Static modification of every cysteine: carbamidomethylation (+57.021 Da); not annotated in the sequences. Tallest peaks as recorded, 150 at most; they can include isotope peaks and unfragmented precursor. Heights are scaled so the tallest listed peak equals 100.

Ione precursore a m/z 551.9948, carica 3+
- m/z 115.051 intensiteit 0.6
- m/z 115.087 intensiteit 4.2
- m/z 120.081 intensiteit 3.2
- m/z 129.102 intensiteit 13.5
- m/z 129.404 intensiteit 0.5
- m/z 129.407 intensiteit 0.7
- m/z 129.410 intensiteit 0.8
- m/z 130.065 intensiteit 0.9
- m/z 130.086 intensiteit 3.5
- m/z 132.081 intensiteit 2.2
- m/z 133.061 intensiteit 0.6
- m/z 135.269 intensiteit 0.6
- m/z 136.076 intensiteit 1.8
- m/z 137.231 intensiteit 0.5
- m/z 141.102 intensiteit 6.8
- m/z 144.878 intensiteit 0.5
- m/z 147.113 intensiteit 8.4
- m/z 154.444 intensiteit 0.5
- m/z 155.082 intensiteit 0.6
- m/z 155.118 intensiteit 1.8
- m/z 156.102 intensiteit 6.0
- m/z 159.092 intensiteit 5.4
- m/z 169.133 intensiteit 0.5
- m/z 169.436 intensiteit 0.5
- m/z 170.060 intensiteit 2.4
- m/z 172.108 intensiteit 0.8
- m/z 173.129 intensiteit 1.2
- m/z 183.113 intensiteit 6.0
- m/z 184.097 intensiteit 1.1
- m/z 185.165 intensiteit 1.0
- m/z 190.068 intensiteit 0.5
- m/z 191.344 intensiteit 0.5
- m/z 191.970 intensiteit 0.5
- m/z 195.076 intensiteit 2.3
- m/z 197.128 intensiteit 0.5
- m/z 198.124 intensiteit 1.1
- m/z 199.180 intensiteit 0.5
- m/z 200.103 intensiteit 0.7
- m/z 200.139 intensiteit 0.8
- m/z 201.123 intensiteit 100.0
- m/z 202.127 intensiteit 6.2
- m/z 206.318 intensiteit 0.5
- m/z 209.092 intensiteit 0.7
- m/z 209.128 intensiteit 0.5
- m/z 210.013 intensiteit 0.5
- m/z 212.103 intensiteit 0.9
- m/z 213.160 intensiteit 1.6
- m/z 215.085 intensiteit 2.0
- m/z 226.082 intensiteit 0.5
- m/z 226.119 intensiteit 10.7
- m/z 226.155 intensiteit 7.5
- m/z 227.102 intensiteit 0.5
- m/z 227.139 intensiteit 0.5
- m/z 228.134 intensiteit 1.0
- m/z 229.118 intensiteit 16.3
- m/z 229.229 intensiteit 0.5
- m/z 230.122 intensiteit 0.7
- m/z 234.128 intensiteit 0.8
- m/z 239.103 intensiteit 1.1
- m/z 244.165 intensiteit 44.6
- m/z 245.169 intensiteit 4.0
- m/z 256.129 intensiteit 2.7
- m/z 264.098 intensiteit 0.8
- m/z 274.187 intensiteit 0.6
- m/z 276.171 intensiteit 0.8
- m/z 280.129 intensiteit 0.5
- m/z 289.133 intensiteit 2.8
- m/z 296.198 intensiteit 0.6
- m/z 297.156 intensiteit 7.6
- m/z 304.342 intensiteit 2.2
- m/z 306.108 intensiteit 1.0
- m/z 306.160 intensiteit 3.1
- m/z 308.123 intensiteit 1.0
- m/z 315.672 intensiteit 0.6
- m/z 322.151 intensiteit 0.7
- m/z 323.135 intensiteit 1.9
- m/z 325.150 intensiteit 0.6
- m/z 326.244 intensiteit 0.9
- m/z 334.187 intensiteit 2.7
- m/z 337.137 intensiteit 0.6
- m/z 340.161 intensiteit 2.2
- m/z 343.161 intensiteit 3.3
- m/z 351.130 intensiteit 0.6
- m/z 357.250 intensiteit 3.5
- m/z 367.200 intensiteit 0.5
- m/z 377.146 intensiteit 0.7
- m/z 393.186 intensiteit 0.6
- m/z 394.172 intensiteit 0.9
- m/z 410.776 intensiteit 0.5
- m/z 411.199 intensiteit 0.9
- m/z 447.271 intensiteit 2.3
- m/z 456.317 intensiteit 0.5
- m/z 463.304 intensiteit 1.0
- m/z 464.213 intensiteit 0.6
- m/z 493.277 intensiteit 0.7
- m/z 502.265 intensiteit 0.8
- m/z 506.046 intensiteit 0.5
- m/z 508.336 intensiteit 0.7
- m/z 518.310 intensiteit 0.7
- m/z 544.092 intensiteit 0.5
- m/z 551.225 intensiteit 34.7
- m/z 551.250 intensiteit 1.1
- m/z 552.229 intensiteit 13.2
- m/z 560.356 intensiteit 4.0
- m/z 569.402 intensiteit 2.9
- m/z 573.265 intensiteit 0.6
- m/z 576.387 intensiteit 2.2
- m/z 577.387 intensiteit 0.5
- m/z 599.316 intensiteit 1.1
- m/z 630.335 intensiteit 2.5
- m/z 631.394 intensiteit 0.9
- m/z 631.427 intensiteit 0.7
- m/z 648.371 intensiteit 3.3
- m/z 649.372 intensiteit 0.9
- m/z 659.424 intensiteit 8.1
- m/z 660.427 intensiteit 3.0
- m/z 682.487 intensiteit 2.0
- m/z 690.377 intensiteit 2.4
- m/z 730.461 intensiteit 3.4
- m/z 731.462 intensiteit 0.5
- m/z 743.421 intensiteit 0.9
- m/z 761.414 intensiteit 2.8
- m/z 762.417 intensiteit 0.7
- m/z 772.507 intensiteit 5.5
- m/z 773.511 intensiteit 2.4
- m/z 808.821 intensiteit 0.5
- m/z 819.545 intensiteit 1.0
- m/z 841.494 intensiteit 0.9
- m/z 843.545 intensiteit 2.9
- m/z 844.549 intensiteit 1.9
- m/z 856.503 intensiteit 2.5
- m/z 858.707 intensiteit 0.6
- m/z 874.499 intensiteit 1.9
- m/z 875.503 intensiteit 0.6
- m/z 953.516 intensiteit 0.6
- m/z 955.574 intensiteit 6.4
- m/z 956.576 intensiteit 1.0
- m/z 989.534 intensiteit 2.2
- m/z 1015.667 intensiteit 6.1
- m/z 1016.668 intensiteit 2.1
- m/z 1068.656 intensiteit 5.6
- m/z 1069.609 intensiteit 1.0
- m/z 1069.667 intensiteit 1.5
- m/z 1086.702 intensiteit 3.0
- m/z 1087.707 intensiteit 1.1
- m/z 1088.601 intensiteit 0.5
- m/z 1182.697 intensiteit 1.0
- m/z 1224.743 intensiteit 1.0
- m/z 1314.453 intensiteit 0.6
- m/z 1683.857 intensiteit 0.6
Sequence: DINPQAPVHILVIPK, firm
Modified residues: none | Formula: C77H128N20O20 | Mass error: +0.7 ppm | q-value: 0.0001 | Stretches of unproven order: D1-I2, P4-Q5, P7-V8
Annotated peaks:
| m/z | ion |
|---|---|
| 147.113 | y1 |
| 244.165 | y2 |
| 357.250 | y3 |
| 456.317 | y4 |
| 569.402 | y5 |
| 682.487 | y6 |
| 819.545 | y7 |
| 1015.667 | y9 |
| 508.336 | y9^2+ |
| 1086.702 | y10 |
| 229.118 | b2 |
| 343.161 | b3 |
| 129.102 | y1-H2O |
| 130.086 | y1-NH3 |
| 226.155 | y2-H2O |
| 227.139 | y2-NH3 |
| 325.150 | b3-H2O |
| 201.123 | a2 |
| 169.133 | internal PV-CO |
| 172.108 | internal QA-CO |
| 185.165 | internal LV-CO |
| 197.128 | internal PV |
| 198.124 | internal PQ-CO |
| 200.103 | internal QA |
| 200.139 | internal IN-CO |
| 212.103 | internal NP |
| 213.160 | internal LV |
| 226.119 | internal PQ |
| 228.134 | internal IN |
| 297.156 | internal PQA |
| 326.244 | internal ILV |
| 334.187 | internal PVH |
| 340.161 | internal NPQ |
| 411.199 | internal NPQA |
| 447.271 | internal PVHI |
| 463.304 | internal VHIL |
| 493.277 | internal PQAPV |
| 560.356 | internal PVHIL |
| 630.335 | internal PQAPVH |
| 659.424 | internal PVHILV |
| 202.127 | a2 13C |
| 230.122 | b2 13C |
| 245.169 | y2 13C |
| 660.427 | internal PVHILV 13C |
| 1016.668 | y9 13C |
| 1087.707 | y10 13C |

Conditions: The protease used was trypsin. Analysis was carried out on Q Exactive.